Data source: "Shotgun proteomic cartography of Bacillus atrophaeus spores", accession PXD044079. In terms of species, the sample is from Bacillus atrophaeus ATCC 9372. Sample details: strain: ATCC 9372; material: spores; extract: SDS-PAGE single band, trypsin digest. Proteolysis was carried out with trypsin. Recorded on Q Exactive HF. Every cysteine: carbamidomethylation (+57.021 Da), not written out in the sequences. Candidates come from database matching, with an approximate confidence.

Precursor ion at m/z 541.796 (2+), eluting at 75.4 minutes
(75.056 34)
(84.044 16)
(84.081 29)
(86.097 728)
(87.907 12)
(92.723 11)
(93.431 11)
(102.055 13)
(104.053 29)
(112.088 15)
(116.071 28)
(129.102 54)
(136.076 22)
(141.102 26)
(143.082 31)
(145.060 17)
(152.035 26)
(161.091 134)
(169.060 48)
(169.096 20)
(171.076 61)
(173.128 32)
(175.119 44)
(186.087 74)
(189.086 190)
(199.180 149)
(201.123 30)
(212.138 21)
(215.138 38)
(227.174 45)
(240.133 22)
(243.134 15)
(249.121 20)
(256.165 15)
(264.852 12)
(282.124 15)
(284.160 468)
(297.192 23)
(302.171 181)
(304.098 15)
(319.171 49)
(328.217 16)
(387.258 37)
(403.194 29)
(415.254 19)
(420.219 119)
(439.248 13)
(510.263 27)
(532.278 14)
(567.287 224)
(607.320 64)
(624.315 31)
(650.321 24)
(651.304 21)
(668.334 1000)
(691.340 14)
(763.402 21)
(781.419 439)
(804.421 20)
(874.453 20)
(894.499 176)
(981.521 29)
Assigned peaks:
86.10 imm L/I
112.09 imm R-NH3
145.06 int GS
161.09 a2
171.08 b2-H2O
173.13 int SL-CO
175.12 y1
189.09 b2
199.18 int LI-CO
201.12 int SL
215.14 int IT
227.17 int LI
249.12 int TF
284.16 b3-H2O
302.17 b3
319.17 y3
387.26 a4
403.19 y4-NH3
415.25 b4
420.22 y4
567.29 y5
650.32 y6-H2O
651.30 y6-NH3
668.33 y6
763.40 y7-H2O
781.42 y7
894.50 y8
Best match: TSLITFTGSR
Match confidence: very strong
Mods: none | Calculated mass: 1081.5768 Da | Intensity explained: 83% | Bond coverage: 7 of 9 | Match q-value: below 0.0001 | Protein's organism: Bacillus atrophaeus